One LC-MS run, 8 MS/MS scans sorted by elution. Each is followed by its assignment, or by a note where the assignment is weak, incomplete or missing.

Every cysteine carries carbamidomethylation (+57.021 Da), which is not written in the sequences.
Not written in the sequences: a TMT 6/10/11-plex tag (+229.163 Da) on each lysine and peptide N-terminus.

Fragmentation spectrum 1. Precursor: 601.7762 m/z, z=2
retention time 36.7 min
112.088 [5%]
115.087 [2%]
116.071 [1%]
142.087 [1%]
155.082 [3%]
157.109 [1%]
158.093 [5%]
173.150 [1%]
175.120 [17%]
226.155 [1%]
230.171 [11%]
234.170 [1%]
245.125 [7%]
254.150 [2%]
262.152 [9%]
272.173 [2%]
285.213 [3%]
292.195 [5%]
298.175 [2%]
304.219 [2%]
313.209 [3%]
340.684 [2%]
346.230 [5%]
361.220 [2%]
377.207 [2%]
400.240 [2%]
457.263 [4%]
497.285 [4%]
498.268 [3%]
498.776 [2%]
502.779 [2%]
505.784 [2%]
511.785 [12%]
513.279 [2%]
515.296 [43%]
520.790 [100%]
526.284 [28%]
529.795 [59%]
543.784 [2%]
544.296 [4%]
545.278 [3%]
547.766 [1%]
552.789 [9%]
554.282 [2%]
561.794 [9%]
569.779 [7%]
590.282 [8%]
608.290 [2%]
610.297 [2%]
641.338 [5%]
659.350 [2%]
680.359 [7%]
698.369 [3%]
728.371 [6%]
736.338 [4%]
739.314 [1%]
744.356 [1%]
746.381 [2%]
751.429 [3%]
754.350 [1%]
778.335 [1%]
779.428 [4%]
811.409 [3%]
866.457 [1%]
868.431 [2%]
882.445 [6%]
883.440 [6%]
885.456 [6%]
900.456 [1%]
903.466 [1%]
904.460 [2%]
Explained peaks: y1 +R = 175.120; y2 +S = 262.152; y3 +V = 361.220; y5 +PG = 515.296; y7 +GS[Phospho] = 739.314; b1 +M[Oxidation] = 377.207; y1-H2O = 157.109; y1-NH3 = 158.093; y2-NH3 = 245.125; y5-H2O = 497.285; y5-NH3 = 498.268; y7-H3PO4 = 641.338; y8-H3PO4 = 728.371; b2-CH4SO = 400.240; b3-CH4SO = 457.263; b4-H3PO4 = 590.282; b6-H3PO4 = 744.356; b6-CH4SO = 778.335; parent-H3PO4^2 = 552.789; parent-CH4SO^2 = 569.779; int. PGV = 254.150; Imm-R-NH3 = 112.088; intact tag = 230.171
Proposed sequence: M[Oxidation]SGS[Phospho]PGVSR 90%; or M[Oxidation]S[Phospho]GSPGVSR 10%
Mods: oxidation on M1 and phosphorylation on S4 | Elemental formula: C42[13C]4H81N13[15N]O19PS | Monoisotopic mass: 1201.5365 Da | Intensity explained: 33% | Cleavages seen: 6 of 8 | From protein: Splicing factor, suppressor of white-apricot homolog (Sfswap, Q3USH5) | Position in protein: 828-836 | Neutral mass: 1201.538 Da

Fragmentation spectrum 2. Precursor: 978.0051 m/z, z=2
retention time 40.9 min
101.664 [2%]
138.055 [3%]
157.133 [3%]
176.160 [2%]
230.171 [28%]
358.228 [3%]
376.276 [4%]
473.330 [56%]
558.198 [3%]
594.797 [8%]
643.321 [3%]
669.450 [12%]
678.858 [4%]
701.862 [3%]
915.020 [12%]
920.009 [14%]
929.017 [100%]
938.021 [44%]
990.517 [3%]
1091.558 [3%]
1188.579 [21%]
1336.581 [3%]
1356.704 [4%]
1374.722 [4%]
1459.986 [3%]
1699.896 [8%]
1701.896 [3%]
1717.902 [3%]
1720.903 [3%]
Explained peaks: y1 +K = 376.276; y2 +P = 473.330; y4 +PV = 669.450; b1 +Q = 358.228; b7 = 990.517; b4-NH3 = 643.321; b9-H3PO4 = 1188.579; b9-H3PO4^2 = 594.797; parent-H3PO4^2 = 929.017; intact tag = 230.171
Proposed sequence: QQSSSSRES[Phospho]PVPK 85%
Mods: phosphorylation on S9 | Elemental formula: C73[13C]8H138N21[15N]2O30P | Monoisotopic mass: 1953.9927 Da | Intensity explained: 65% | Cleavages seen: 5 of 12 | From protein: RAS protein activator like 2 (Rasal2, E9PW37) | Position in protein: 1067-1079 | Neutral mass: 1953.996 Da

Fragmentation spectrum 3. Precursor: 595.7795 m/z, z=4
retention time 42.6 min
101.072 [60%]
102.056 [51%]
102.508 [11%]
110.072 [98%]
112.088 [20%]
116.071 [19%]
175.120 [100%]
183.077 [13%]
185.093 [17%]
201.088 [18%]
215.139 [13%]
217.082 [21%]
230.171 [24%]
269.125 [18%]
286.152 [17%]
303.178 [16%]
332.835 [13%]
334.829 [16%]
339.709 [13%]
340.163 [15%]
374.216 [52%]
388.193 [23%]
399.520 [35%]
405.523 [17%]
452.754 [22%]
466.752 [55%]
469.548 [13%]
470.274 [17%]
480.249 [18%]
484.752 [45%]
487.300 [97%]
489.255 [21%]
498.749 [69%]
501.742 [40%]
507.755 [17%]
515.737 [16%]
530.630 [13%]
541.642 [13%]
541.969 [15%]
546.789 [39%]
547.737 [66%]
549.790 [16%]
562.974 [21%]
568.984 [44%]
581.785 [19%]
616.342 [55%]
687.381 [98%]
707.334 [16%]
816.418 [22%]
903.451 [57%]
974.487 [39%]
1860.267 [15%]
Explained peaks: y1 +R = 175.120; y2 +Q = 303.178; y3 +A = 374.216; y4 +L = 487.300; y5 +E = 616.342; y6 +A = 687.381; y7 +E = 816.418; y8 +S = 903.451; y9 +A = 974.487; b6^2 = 547.737; y2-NH3 = 286.152; y4-NH3 = 470.274; b6-H3PO4^2 = 498.749; int. EA-H2O = 183.077; int. PS = 185.093; int. EA = 201.088; int. SE = 217.082; Imm-Q = 101.072; Imm-E = 102.056; Imm-H = 110.072; Imm-R-NH3 = 112.088; intact tag = 230.171
Proposed sequence: RM[Oxidation]S[Phospho]QEHPSQASEAELAQR 98%
Mods: oxidation on M2 and phosphorylation on S3 | Elemental formula: C90[13C]4H156N30[15N]O37PS | Monoisotopic mass: 2379.0841 Da | Intensity explained: 61% | Cleavages seen: 10 of 17 | From protein: Lysosomal-trafficking regulator (Lyst, P97412) | Position in protein: 2612-2629 | Neutral mass: 2379.089 Da

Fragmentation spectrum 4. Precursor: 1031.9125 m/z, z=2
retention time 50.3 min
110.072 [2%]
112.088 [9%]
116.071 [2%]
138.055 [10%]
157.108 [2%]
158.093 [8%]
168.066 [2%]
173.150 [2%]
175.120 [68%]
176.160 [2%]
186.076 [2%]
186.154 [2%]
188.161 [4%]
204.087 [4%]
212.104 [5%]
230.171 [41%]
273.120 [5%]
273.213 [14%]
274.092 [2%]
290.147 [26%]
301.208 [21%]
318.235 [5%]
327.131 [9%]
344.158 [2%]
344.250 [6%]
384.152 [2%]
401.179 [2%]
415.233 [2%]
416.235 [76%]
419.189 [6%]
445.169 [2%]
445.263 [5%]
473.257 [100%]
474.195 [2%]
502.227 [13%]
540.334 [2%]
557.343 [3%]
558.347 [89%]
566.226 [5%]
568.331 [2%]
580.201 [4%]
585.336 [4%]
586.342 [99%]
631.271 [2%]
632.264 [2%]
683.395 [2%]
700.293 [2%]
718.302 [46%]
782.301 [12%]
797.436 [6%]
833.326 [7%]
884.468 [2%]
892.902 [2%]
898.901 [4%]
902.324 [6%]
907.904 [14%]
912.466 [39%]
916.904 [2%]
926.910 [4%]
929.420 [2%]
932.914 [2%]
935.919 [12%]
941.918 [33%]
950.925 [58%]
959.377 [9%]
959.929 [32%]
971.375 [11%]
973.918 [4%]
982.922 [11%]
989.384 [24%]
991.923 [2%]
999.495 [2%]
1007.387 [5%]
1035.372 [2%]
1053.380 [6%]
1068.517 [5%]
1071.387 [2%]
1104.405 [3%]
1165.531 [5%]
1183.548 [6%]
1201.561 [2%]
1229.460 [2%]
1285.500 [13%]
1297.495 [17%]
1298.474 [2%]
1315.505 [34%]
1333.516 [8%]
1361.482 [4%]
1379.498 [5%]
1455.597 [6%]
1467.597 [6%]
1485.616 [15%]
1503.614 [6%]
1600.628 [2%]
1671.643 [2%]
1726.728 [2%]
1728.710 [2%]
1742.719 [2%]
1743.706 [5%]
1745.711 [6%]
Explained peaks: y1 +R = 175.120; y2 +D = 290.147; y3 +E = 419.189; y4 +M[Oxidation] = 566.226; y6 +SE = 782.301; b1 +A = 301.208; b2 +D = 416.235; b3 +G = 473.257; b4 +I = 586.342; b5 +P = 683.395; b6 +N = 797.436; b7 +D = 912.466; b8 +S = 999.495; y1-H2O = 157.108; y1-NH3 = 158.093; y2-NH3 = 273.120; y3-H2O = 401.179; y4-CH4SO = 502.227; y5-CH4SO = 631.271; y6-CH4SO = 718.302; y7-CH4SO = 833.326; y9-H3PO4 = 1053.380; y12-H3PO4 = 1379.498; b4-H2O = 568.331; b9-H3PO4 = 1068.517; b10-H3PO4 = 1183.548; a1 = 273.213; a3 = 445.263; a4 = 558.347; a7 = 884.468; parent-H3PO4^2 = 982.922; int. PN = 212.104; int. PND = 327.131; Imm-R-NH3 = 112.088; intact tag = 230.171
Proposed sequence: ADGIPNDSS[Phospho]DSEM[Oxidation]EDR 90%; or ADGIPNDS[Phospho]SDSEM[Oxidation]EDR 5%
Mods: phosphorylation on S9 and oxidation on M13 | Elemental formula: C74[13C]4H125N21[15N]O39PS | Monoisotopic mass: 2061.8037 Da | Intensity explained: 63% | Cleavages seen: 13 of 15 | From protein: 3'-5' RNA helicase YTHDC2 (Ythdc2, B2RR83) | Position in protein: 1097-1112 | Neutral mass: 2061.810 Da

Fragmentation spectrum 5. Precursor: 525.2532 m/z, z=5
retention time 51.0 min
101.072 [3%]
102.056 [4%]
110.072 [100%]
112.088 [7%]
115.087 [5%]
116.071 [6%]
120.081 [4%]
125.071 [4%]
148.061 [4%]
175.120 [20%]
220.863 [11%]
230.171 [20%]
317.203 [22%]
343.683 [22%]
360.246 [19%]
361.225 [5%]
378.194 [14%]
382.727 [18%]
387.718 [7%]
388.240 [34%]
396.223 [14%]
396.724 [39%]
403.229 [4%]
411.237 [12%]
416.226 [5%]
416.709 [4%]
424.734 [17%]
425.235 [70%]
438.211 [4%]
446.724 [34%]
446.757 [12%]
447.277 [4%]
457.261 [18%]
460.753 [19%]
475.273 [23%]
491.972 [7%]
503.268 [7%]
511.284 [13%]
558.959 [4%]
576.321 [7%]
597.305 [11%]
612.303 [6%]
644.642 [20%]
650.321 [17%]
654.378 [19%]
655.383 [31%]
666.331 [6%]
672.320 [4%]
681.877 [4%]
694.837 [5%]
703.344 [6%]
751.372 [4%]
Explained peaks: y1 +R = 175.120; y5^2 = 343.683; b1 +S = 317.203; b2 +A = 388.240; b3 +S = 475.273; b4 +T = 576.321; b10^2 = 666.331; y6-H3PO4^2 = 378.194; y7-H3PO4^2 = 446.724; y8-H3PO4^2 = 503.268; y10-H3PO4^2 = 597.305; y12-H3PO4^2 = 703.344; b3-H2O = 457.261; b12-H2O^2 = 751.372; a2 = 360.246; a3 = 447.277; Imm-E = 102.056; Imm-H = 110.072; Imm-R-NH3 = 112.088; intact tag = 230.171
Proposed sequence: SASTNCLRPDTSLHS[Phospho]PERER 99%
Mods: phosphorylation on S15 | Elemental formula: C100[13C]4H174N34[15N]O40PS | Monoisotopic mass: 2621.2220 Da | Intensity explained: 49% | Cleavages seen: 7 of 19 | From protein: Regulating synaptic membrane exocytosis protein 1 (Rims1, Q99NE5) | Position in protein: 885-904 | Neutral mass: 2621.230 Da

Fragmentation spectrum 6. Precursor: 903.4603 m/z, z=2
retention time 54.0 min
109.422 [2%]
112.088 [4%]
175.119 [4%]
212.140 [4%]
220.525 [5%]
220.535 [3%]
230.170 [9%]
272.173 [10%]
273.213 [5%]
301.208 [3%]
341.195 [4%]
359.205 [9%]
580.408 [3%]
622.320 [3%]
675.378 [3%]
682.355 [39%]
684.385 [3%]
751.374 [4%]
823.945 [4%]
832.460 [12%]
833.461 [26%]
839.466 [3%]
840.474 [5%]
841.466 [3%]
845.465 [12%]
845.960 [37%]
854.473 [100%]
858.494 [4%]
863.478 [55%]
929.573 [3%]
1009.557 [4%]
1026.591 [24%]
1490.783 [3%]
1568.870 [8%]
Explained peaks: y1 +R = 175.119; y2 +P = 272.173; y3 +S = 359.205; y6 +PPE = 682.355; b1 +A = 301.208; b6 = 858.494; y3-H2O = 341.195; y7-H3PO4 = 751.374; b5-H2O = 684.385; b8-H3PO4 = 1026.591; b11-H3PO4^2 = 675.378; a1 = 273.213; parent-H3PO4^2 = 854.473; Imm-R-NH3 = 112.088; intact tag = 230.170
Proposed sequence: AQTTARVS[Phospho]PPESPR 99%
Mods: phosphorylation on S8 | Elemental formula: C70[13C]4H126N22[15N]O27P | Monoisotopic mass: 1804.9036 Da | Intensity explained: 54% | Cleavages seen: 6 of 13 | Neutral mass: 1804.906 Da

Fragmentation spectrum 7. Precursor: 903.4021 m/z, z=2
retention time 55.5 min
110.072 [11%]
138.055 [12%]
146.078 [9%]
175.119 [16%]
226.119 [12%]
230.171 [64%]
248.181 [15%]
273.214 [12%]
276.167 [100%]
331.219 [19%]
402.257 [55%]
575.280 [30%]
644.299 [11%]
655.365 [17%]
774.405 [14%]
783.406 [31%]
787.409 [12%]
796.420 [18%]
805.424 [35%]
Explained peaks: y1 +R = 175.119; y2 +T = 276.167; y5 +PSD = 575.280; b1 +T = 331.219; b2 +A = 402.257; y6-H3PO4 = 644.299; b5-H3PO4 = 655.365; intact tag = 230.171
Proposed sequence: TAPSS[Phospho]PLTS[Phospho]PSDTR 65%; or TAPS[Phospho]SPLTS[Phospho]PSDTR 20%; or TAPSSPLT[Phospho]S[Phospho]PSDTR 5%
From protein: Testis-expressed protein 2 (Tex2, Q6ZPJ0) | Position in protein: 261-274 | Neutral mass: 1804.790 Da

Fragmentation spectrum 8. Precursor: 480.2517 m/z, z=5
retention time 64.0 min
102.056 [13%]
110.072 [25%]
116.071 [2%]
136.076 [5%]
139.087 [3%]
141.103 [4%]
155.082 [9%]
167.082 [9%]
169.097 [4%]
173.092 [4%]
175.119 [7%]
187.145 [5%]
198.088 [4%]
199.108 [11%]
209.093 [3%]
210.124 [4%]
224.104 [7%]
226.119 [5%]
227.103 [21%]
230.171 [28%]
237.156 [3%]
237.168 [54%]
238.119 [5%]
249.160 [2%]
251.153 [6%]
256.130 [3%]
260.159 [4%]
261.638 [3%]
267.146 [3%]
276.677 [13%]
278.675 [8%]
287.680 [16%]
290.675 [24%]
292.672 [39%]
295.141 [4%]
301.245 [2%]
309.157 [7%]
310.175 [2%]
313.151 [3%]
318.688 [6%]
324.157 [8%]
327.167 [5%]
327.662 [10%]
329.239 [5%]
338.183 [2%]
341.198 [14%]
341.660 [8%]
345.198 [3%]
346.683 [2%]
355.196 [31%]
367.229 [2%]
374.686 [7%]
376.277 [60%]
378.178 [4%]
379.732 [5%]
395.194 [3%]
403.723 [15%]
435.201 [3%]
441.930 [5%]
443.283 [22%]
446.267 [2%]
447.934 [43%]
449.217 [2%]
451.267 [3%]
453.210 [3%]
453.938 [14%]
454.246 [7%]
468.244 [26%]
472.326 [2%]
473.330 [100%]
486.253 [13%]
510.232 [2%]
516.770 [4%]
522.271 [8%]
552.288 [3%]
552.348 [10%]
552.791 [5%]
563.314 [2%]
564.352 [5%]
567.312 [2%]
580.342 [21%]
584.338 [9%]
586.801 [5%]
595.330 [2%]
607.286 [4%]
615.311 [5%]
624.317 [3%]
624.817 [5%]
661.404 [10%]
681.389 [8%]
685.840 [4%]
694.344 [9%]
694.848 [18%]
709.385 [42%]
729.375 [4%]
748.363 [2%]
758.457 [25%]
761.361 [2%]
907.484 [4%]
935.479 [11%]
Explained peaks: y1 +K = 376.277; y2 +P = 473.330; y2^2 = 237.168; b1 +V = 329.239; b2 +N = 443.283; b3 +H = 580.342; b3^2 = 290.675; b4 +E = 709.385; b4^2 = 355.196; b5^2 +P = 403.723; b6 +E = 935.479; b6^2 = 468.244; b7^2 +P = 516.770; b8^2 +A = 552.288; b3-NH3 = 563.314; b4-NH3^2 = 346.683; b9-H3PO4^2 = 586.801; b10-H3PO4^2 = 615.311; b12-H3PO4^2 = 694.344; a1 = 301.245; a3 = 552.348; a4 = 681.389; a6 = 907.484; int. PA-CO = 141.103; int. PG = 155.082; int. PA = 169.097; int. AT = 173.092; int. EP-CO = 199.108; int. EP-H2O = 209.093; int. PGA = 226.119; int. EP = 227.103; int. ASP-H2O = 238.119; int. ASP = 256.130; int. GASP = 313.151; int. PEP = 324.157; int. PGAT = 327.167; int. PEPA = 395.194; Imm-E = 102.056; Imm-H = 110.072; intact tag = 230.171
Proposed sequence: VNHEPEPAS[Phospho]GASPGATIPK 80%; or VNHEPEPASGAS[Phospho]PGATIPK 20%
From protein: Myc box-dependent-interacting protein 1 (Bin1, O08539) | Position in protein: 313-331 | Neutral mass: 2396.222 Da

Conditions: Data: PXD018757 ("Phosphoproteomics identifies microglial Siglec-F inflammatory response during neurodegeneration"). The biological material was derived from Mus musculus. Experimental condition: method: TMT labelled, phosphopeptide enrichment, LC-MS/MS. Digest: trypsin. The technique used to fragment the peptides was HCD.